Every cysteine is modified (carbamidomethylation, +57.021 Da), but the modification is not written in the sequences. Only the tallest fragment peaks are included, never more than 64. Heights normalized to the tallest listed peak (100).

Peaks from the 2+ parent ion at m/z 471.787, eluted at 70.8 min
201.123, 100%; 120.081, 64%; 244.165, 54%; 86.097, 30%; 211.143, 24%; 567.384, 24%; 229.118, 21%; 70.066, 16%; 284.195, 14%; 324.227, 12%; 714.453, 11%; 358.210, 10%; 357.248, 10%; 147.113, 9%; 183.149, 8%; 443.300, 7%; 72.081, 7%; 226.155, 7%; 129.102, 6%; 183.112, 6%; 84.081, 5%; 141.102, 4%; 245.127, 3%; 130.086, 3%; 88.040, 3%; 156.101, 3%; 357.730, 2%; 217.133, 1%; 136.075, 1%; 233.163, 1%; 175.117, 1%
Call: DLFPLLPK
ID confidence: almost certain
Modifications: none
Molecular formula: C47H75N9O11
Share of listed intensity explained: 94%
Bonds covered: 5 of 7
Order not shown by the fragments: D1-L2, P4-L5
Fragment annotation: {"70.066": "immonium P", "84.081": "immonium K-NH3", "86.097": "immonium L/I", "88.040": "a1", "120.081": "immonium F", "129.102": "y1-H2O", "130.086": "y1-NH3", "147.113": "y1", "183.149": "internal PL-CO", "201.123": "a2", "211.143": "internal PL", "217.133": "internal FP-CO", "226.155": "y2-H2O", "229.118": "b2", "244.165": "y2", "245.127": "internal FP", "284.195": "y5++", "324.227": "internal PLL", "357.248": "y3", "357.730": "y6++", "358.210": "internal LFP", "567.384": "y5", "714.453": "y6"}

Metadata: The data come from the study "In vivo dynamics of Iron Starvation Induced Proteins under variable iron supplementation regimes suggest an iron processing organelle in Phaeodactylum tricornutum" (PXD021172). Sample source (organism): Phaeodactylum tricornutum. Protein digestion was performed with trypsin. Mass spectrometer used: Q Exactive Plus.